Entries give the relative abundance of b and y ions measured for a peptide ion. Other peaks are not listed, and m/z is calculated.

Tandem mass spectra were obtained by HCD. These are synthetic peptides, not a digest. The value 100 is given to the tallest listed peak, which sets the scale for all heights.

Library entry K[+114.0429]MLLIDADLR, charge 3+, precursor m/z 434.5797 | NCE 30
175.119;14 "y1+"
237.637;1 "y4++"
288.203;85 "y2+"
351.693;2 "y6++"
374.186;11 "b2+"
403.230;19 "y3+"
474.267;30 "y4+"
487.270;48 "b3+"
530.297;3 "y9++"
589.294;100 "y5+"
600.354;65 "b4+"
702.378;28 "y6+"
713.438;4 "b5+"
815.462;6 "y7+"
828.465;3 "b6+"
928.546;1 "y8+"

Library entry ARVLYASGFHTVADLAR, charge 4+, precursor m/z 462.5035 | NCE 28
175.119;21 "y1+"
246.156;15 "y2+"
327.214;23 "b3+"
337.703;2 "b6++"
359.240;33 "y3+"
440.298;100 "b4+"
441.743;38 "y8++"
474.267;19 "y4+"
543.788;21 "y10++"
545.304;40 "y5+"
587.304;98 "y11++"
603.361;85 "b5+"
622.823;44 "y12++"
644.373;38 "y6+"
674.398;21 "b6+"
704.354;6 "y13++"
745.420;54 "y7+"
882.479;10 "y8+"

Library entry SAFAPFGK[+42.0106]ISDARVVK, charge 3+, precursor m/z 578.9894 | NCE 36
147.113;23 "y1+"
159.076;52 "b2+"
173.128;1 "y3++"
246.181;10 "y2+"
286.698;15 "y5++"
306.145;84 "b3+"
345.250;5 "y3+"
377.182;8 "b4+"
501.351;6 "y4+"
529.322;6 "y9++"
557.833;34 "y10++"
572.388;100 "y5+"
631.367;37 "y11++"
679.893;99 "y12++"
687.415;20 "y6+"
715.412;20 "y13++"
774.447;95 "y7+"
887.531;80 "y8+"
1057.636;17 "y9+"
1114.658;91 "y10+"
1261.726;30 "y11+"
1358.779;5 "y12+"

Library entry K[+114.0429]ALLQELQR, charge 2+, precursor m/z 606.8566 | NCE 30
175.119;28 "y1+"
314.182;24 "b2+"
416.262;8 "y3+"
427.266;32 "b3+"
540.350;12 "b4+"
545.304;21 "y4+"
673.363;42 "y5+"
786.447;59 "y6+"
797.452;7 "b6+"
899.531;100 "y7+"
970.568;37 "y8+"

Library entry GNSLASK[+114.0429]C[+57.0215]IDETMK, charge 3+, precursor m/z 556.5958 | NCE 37
147.113;61 "y1+"
172.072;67 "b2+"
259.104;28 "b3+"
278.153;40 "y2+"
372.188;13 "b4+"
379.201;38 "y3+"
508.244;33 "y4+"
569.765;19 "y8++"
613.281;15 "y9++"
623.271;94 "y5+"
648.800;9 "y10++"
736.355;59 "y6+"
896.385;100 "y7+"
1138.523;11 "y8+"
1225.555;13 "y9+"
1296.592;7 "y10+"

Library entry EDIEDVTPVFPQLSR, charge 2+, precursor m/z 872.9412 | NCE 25
175.119;1 "y1+"
245.077;11 "b2+"
262.151;3 "y2+"
358.161;12 "b3+"
375.235;2 "y3+"
472.272;3 "y8++"
487.203;5 "b4+"
522.795;2 "y9++"
600.346;29 "y5+"
602.230;11 "b5+"
701.299;14 "b6+"
747.415;12 "y6+"
802.346;13 "b7+"
846.483;2 "y7+"
943.536;100 "y8+"
998.468;2 "b9+"
1044.584;58 "y9+"
1143.652;9 "y10+"
1145.536;3 "b10+"
1258.679;13 "y11+"
1387.722;7 "y12+"

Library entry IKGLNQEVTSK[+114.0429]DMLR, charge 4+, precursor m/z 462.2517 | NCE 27
175.119;25 "y1+"
242.186;12 "b2+"
263.671;6 "b5++"
288.203;31 "y2+"
299.208;4 "b3+"
327.700;7 "b6++"
388.708;18 "y5++"
392.222;18 "b7++"
412.292;9 "b4+"
419.243;45 "y3+"
432.224;50 "y6++"
440.891;2 "y10+++"
441.756;2 "b8++"
482.748;100 "y7++"
492.280;3 "b9++"
526.335;10 "b5+"
532.282;48 "y8++"
534.270;96 "y4+"
578.305;19 "y14+++"
596.803;9 "y9++"
654.393;14 "b6+"
660.832;3 "y10++"
717.854;3 "y11++"
776.408;26 "y5+"
783.436;21 "b7+"
863.440;39 "y6+"
882.504;3 "b8+"
964.488;30 "y7+"
1063.556;3 "y8+"

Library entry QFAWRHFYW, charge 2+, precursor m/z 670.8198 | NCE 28
205.097;59 "y1+"
276.134;25 "b2+"
347.171;16 "b3+"
368.160;68 "y2+"
404.698;11 "y5++"
413.709;19 "b6++"
487.243;64 "b7++"
533.251;12 "b4+"
568.775;83 "b8++"
606.791;9 "y8++"
652.288;15 "y4+"
689.352;15 "b5+"
808.389;37 "y5+"
826.411;31 "b6+"
973.479;48 "b7+"
994.468;39 "y6+"
1065.505;100 "y7+"
1136.542;13 "b8+"
1212.574;13 "y8+"

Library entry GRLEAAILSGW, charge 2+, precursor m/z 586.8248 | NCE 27
205.097;85 "y1+"
262.119;84 "y2+"
349.151;40 "y3+"
356.211;6 "b7++"
412.753;8 "b8++"
456.257;6 "b4+"
462.235;16 "y4+"
527.294;5 "b5+"
575.319;3 "y5+"
598.331;24 "b6+"
711.415;93 "b7+"
824.499;100 "b8+"
911.531;74 "b9+"
968.552;88 "b10+"

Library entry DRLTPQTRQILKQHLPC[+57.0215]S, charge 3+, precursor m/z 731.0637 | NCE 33
106.050;3 "y1+"
266.081;22 "y2+"
272.135;3 "b2+"
363.133;100 "y3+"
371.171;1 "y6++"
476.217;8 "y4+"
484.767;3 "b8++"
486.267;3 "b4+"
605.339;5 "b10++"
613.276;3 "y5+"
661.881;5 "b11++"
690.382;4 "y11++"
725.928;10 "b12++"
789.957;5 "b13++"
858.487;33 "b14++"
915.029;65 "b15++"

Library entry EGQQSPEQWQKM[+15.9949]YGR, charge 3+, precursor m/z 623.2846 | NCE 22
315.130;4 "b3+"
335.671;3 "y5++"
399.700;2 "y6++"
443.188;3 "b4+"
492.740;4 "y7++"
530.221;2 "b5+"
542.239;1 "y4+"
556.769;4 "y8++"
621.290;3 "y9++"
669.817;100 "y10++"
713.333;79 "y11++"
777.362;28 "y12++"
841.391;2 "y13++"
869.902;2 "y14++"

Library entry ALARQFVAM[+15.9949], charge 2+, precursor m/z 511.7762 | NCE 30
166.053;99 "y1+"
185.128;12 "b2+"
237.090;100 "y2+"
336.159;7 "y3+"
344.200;5 "b6++"
393.735;3 "b7++"
412.267;8 "b4+"
483.227;1 "y4+"
540.325;6 "b5+"
687.394;35 "b6+"
767.387;4 "y6+"
786.462;92 "b7+"
838.424;24 "y7+"
857.499;67 "b8+"

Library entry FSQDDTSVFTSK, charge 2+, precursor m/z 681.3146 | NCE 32
147.113;26 "y1+"
234.145;59 "y2+"
235.108;29 "b2+"
335.193;67 "y3+"
363.166;3 "b3+"
478.193;6 "b4+"
482.261;100 "y4+"
564.264;4 "y10++"
581.329;26 "y5+"
593.220;6 "b5+"
607.780;2 "y11++"
668.361;41 "y6+"
694.268;2 "b6+"
769.409;34 "y7+"
781.300;1 "b7+"
884.436;36 "y8+"
999.463;81 "y9+"
1127.521;18 "y10+"
1214.554;19 "y11+"